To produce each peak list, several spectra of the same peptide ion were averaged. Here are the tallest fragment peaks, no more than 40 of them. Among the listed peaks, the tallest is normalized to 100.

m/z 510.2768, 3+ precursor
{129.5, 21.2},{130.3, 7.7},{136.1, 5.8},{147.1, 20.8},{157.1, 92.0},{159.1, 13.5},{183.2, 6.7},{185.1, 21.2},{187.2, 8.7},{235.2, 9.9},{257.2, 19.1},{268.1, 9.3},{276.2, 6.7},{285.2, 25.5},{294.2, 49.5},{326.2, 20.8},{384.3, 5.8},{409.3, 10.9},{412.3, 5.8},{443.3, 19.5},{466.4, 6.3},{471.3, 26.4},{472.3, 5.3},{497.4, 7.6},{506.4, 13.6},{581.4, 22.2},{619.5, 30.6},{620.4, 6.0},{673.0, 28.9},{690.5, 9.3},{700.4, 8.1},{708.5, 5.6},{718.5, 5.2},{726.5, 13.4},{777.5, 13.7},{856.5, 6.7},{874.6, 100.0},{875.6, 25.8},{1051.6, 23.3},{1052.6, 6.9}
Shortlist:
#1 ALSVFHPSAPIDFK: 99%
Modifications: none
Formula: C73H109N17O19
Calculated mass: 1527.8086 Da
Intensity explained: 59%
Residues whose order the peaks leave open: A1-L2, S3-F5, P10-I11
Marked peaks:
147.1,y1 +K
294.2,y2 +F
409.3,y3 +D
619.5,y5 +PI
690.5,y6 +A
777.5,y7 +S
874.6,y8 +P
506.4,y9(2+) +H
673.0,y12(2+) +SVF
185.1,b2 +AL
276.2,y2-18
856.5,y8-18
497.4,y9-18(2+)
157.1,a2
875.6,y8 isotope

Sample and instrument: The sample was obtained from Zea mays. Fragmentation was carried out by HCD. The fragment scans are low resolution (about ±0.5 m/z).